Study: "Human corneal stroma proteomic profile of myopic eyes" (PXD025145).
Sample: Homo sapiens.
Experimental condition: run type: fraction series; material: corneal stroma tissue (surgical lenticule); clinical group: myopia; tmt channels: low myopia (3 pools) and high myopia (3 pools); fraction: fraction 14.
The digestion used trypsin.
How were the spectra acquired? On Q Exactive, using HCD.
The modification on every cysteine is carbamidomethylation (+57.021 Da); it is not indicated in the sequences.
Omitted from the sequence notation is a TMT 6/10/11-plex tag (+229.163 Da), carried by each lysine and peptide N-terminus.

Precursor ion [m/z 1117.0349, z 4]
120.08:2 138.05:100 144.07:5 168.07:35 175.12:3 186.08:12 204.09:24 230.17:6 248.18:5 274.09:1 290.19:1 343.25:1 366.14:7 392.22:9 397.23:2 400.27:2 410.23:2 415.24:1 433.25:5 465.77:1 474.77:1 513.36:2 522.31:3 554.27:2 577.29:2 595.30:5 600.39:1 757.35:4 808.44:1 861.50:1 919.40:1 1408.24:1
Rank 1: no peptide assigned
Measured neutral mass: 4464.110 Da